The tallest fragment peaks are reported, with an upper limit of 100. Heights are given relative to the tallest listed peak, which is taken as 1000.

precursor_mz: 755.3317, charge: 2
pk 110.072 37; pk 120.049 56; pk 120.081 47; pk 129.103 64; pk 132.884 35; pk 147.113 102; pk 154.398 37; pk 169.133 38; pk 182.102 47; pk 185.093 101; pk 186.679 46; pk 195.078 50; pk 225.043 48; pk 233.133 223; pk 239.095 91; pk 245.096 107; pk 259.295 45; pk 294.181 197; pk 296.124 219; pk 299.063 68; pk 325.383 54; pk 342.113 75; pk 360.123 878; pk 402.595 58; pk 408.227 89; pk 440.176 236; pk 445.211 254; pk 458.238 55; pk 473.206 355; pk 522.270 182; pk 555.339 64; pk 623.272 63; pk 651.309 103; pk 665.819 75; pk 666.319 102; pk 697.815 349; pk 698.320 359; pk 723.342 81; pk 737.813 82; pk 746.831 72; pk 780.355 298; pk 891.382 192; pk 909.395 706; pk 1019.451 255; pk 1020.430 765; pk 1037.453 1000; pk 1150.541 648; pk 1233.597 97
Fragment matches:
147.113 y1
294.181 y2
408.227 y3
522.270 y4
651.309 y5
780.355 y6
909.395 y7
1037.453 y8
1150.541 y9
697.815 y11^2
360.123 b3
473.206 b4
129.103 y1-H2O
891.382 y7-H2O
1019.451 y8-H2O
1020.430 y8-NH3
665.819 y11-CH4SO^2
195.078 b2-H2O
296.124 b3-CH4SO
342.113 b3-H2O
185.093 a2
445.211 a4
245.096 int. PM[+15.9949]
120.081 Imm-F
666.319 y11-CH4SO^2 iso1
698.320 y11^2 iso1
Putative IDs:
1. DPM[+15.9949]IQEEENNFK (confident, 99%)
Elemental formula: C63H96N16O25S
Precursor mass error: +2.3 ppm
Organism: Homo sapiens
Neutral mass: 1508.649 Da
Order taken from the database: P2-M3

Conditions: The sample analysed here came from Homo sapiens. Proteolysis: trypsin. The fragments were produced by HCD.